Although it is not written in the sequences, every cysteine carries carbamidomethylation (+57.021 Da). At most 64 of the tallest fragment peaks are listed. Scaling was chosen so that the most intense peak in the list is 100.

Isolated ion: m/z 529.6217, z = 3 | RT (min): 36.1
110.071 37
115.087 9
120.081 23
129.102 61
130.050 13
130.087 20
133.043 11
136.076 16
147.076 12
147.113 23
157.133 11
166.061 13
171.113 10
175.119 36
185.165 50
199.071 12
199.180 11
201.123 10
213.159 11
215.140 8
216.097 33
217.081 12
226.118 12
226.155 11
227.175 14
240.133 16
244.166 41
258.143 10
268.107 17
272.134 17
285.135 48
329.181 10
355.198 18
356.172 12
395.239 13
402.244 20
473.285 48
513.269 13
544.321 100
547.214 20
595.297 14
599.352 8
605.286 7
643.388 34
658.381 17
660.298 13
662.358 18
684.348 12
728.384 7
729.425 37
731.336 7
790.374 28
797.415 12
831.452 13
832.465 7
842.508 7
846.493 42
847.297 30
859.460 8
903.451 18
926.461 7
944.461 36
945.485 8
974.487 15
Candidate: KALTNAESEVAALNR
ID confidence: 0.99
Runners-up: none
Error: +0.6 ppm
Cleavages seen: 7 of 14
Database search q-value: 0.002
From protein: Tropomyosin-1 (408414, A0A7M7GLV1)
Position in protein: 76-90
Protein's organism: Apis mellifera
Precursor neutral mass: 1585.843 Da
Order taken from the database: K1-A6, S8-E9, L13-N14
Assigned peaks:
| m/z | ion |
|---|---|
| 175.12 | y1 |
| 272.13 | y2-NH3 |
| 329.18 | LTN internal |
| 402.24 | y3 |
| 473.29 | y4 |
| 513.27 | b10-H2O++ |
| 544.32 | y5 |
| 599.35 | b6 |
| 643.39 | y6 |
| 728.38 | b7 |
| 797.42 | b8-H2O |
| 859.46 | y8 |
| 926.46 | b9-H2O |
| 944.46 | b9 |

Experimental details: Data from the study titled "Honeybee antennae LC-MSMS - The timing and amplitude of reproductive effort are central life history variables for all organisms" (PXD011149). Sample from Apis mellifera. Cleaved with trypsin. The instrument in this experiment was Q Exactive.